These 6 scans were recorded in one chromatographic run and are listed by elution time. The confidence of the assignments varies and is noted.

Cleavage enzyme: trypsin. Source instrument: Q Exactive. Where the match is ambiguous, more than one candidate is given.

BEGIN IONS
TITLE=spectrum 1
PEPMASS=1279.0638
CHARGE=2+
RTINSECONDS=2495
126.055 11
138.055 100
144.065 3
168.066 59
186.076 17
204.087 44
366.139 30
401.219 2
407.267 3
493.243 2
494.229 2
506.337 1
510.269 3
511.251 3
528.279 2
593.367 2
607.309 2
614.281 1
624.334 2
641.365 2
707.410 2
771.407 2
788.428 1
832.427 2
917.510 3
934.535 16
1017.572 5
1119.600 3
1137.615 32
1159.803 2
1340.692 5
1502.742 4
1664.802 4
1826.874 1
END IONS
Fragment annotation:
- oxonium HexNAc fragment, 138.055
- oxonium HexNAc-2H2O, 168.066
- oxonium HexNAc, 204.087
- Y1, 1137.615
- oxonium HexHexNAc, 366.139
- oxonium HexNAc-H2O, 186.076
- Y0, 934.535
- Y2, 1340.692
- Y4, 1664.802
- Y3, 1502.742
- oxonium HexNAc fragment, 144.065
- y3, 407.267
- b5-NH3, 511.251
- b5-H2O, 510.269
- y6, 707.410
- b6-NH3, 624.334
- b6, 641.365
- b5, 528.279
- y5, 593.367
- b7-NH3, 771.407
- y4, 506.337
- Y5, 1826.874
- b7, 788.428
Candidates, best first:
#1 LN[Glycan:HexNAc4Hex5]NSVIFK - 90%
Mods: an N-glycan of composition HexNAc4Hex5 on N2; Formula: C105H173N15O57; Explained intensity: 90%; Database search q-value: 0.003; Residues the ladder does not order: L1-N2

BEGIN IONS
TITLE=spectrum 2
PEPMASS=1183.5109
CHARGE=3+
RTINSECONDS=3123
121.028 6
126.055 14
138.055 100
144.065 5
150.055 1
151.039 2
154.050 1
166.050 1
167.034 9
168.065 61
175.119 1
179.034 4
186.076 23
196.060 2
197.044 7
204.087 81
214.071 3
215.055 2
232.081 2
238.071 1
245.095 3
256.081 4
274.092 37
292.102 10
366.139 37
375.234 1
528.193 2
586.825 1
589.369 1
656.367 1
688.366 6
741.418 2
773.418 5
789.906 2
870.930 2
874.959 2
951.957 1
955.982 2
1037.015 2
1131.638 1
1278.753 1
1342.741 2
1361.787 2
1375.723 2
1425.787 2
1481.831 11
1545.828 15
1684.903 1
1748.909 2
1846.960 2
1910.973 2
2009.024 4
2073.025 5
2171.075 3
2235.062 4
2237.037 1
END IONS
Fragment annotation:
- oxonium HexNAc fragment, 138.055
- oxonium HexNAc, 204.087
- oxonium HexNAc-2H2O, 168.065
- oxonium NeuAc-H2O, 274.092
- oxonium HexHexNAc, 366.139
- oxonium HexNAc-H2O, 186.076
- Y1, 1545.828
- oxonium NeuAc, 292.102
- oxonium HexNAc fragment, 144.065
- Y4, 2073.025
- Y1++, 773.418
- Y5, 2235.062
- internal PM[Oxidation], 245.095
- Y3, 1910.973
- Y2++, 874.959
- Y2, 1748.909
- Y3++, 955.982
- Y4++, 1037.015
- Y0, 1342.741
- oxonium Hex2HexNAc, 528.193
- y10++, 586.825
- y3, 375.234
- y1, 175.119
- y5, 589.369
Candidates, best first:
#1 GIPM[Oxidation]PN[Glycan:HexNAc4Hex5NeuAc2]KTISIR via the M+1 peak - 90%
Mods: oxidation on M4 and an N-glycan of composition HexNAc4Hex5NeuAc2 on N6; Formula: C142H239N23O78S; Explained intensity: 80%; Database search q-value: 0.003; Residues the ladder does not order: G1-I2, P3-K7, T8-I9, S10-I11

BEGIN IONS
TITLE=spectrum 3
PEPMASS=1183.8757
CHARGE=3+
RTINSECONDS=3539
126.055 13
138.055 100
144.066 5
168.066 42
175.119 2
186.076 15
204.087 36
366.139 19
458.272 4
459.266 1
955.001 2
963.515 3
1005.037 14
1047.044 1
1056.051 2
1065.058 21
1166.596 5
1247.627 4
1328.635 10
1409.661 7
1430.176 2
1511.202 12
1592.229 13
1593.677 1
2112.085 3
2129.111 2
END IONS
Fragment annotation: no ion series assigned
Candidates, best first: not identified

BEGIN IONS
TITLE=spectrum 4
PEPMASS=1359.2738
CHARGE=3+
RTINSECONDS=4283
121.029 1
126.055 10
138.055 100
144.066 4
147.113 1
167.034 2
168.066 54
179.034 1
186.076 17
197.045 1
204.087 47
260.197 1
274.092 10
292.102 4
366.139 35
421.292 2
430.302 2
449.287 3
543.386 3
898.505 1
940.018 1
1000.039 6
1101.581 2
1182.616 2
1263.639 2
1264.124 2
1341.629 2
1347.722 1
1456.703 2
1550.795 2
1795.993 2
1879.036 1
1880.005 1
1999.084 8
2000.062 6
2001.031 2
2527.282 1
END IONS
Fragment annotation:
- oxonium HexNAc fragment, 138.055
- oxonium HexNAc-2H2O, 168.066
- oxonium HexNAc, 204.087
- oxonium HexHexNAc, 366.139
- oxonium HexNAc-H2O, 186.076
- oxonium NeuAc-H2O, 274.092
- Y1, 1999.084
- Y1++, 1000.039
- oxonium HexNAc fragment, 144.066
- oxonium NeuAc, 292.102
- y5, 543.386
- b4, 449.287
- Y0, 1795.993
- Y2++, 1101.581
- Y4++, 1263.639
- a4, 421.292
- Y3++, 1182.616
- y4, 430.302
- Y0++, 898.505
- y1, 147.113
- y2, 260.197
- y12, 1347.722
Candidates, best first:
#1 VVLHPN[Glycan:HexNAc5Hex6NeuAc1]YSEVDIGLIK via the M+1 peak - 90%
Mods: an N-glycan of composition HexNAc5Hex6NeuAc1 on N6; Formula: C170H276N26O87; Explained intensity: 89%; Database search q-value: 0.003; Residues the ladder does not order: V1-H4, P5-D11, G13-L14

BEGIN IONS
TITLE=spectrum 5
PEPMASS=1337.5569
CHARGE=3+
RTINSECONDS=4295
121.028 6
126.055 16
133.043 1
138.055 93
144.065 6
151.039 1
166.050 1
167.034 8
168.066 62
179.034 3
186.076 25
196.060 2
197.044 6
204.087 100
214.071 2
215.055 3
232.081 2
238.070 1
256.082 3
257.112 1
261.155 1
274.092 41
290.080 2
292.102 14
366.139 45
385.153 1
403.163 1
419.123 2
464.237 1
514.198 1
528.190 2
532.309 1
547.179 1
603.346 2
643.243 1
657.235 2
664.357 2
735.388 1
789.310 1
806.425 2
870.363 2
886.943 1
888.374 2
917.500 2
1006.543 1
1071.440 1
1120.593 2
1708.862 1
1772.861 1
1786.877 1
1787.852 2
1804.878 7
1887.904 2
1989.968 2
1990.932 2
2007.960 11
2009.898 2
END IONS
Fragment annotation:
- oxonium HexNAc, 204.087
- oxonium HexNAc fragment, 138.055
- oxonium HexNAc-2H2O, 168.066
- oxonium HexHexNAc, 366.139
- oxonium NeuAc-H2O, 274.092
- oxonium HexNAc-H2O, 186.076
- oxonium NeuAc, 292.102
- Y1, 2007.960
- Y0, 1804.878
- oxonium HexNAc fragment, 144.065
- internal C[Carbamidomethyl]EE, 419.123
- b7, 888.374
- oxonium Hex2HexNAc, 528.190
- y9, 917.500
- internal C[Carbamidomethyl]E, 290.080
- oxonium HexHexNAcNeuAc, 657.235
- y6, 603.346
- b7-H2O, 870.363
- b3-H2O, 385.153
- immonium C(cam), 133.043
- b6, 789.310
- b5-H2O, 643.243
- b3, 403.163
- internal C[Carbamidomethyl]EEQ, 547.179
- y2, 261.155
- y5, 532.309
- b4-H2O, 514.198
- b9-H2O, 1071.440
Candidates, best first:
#1 EIC[Carbamidomethyl]EEQVNSLAASIN[Glycan:HexNAc4Hex5NeuAc2]K via the M+1 peak - 90%
Mods: carbamidomethylation on C3 and an N-glycan of composition HexNAc4Hex5NeuAc2 on N15; Formula: C158H261N27O90S; Explained intensity: 85%; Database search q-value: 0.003; Residues the ladder does not order: E1-C3, E4-Q6, N8-L10, A12-I14, N15-K16

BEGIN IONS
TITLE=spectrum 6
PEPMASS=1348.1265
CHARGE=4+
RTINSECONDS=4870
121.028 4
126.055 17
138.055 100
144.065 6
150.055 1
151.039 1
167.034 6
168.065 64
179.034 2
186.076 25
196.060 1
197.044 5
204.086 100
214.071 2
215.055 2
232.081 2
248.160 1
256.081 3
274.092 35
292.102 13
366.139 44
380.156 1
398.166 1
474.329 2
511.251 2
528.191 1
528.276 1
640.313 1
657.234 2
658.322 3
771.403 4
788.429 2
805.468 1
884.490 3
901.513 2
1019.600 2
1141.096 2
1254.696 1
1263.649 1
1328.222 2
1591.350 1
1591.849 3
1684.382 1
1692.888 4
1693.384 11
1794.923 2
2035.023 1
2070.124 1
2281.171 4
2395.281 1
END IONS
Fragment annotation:
- oxonium HexNAc fragment, 138.055
- oxonium HexNAc, 204.086
- oxonium HexNAc-2H2O, 168.065
- oxonium HexHexNAc, 366.139
- oxonium NeuAc-H2O, 274.092
- oxonium HexNAc-H2O, 186.076
- oxonium NeuAc, 292.102
- Y1++ M+1, 1693.384
- oxonium HexNAc fragment, 144.065
- b8-NH3, 771.403
- Y1++, 1692.888
- y20, 2281.171
- b9-NH3, 884.490
- Y0++ M+1, 1591.849
- b7-NH3, 658.322
- y20++, 1141.096
- b6-NH3, 511.251
- y9, 1019.600
- oxonium HexHexNAcNeuAc, 657.234
- b9, 901.513
- b8, 788.429
- y4, 474.329
- y2, 248.160
- Y0++, 1591.350
- b6, 528.276
- oxonium Hex2HexNAc, 528.191
- b5-NH3, 398.166
- y7, 805.468
- y11, 1263.649
Candidates, best first:
#1 GNATALFLLPDEGKLQHLEDTLTTELITK plus an N-glycan near 2206 Da; its composition is open, taking the precursor as the M+2 isotope peak - 90%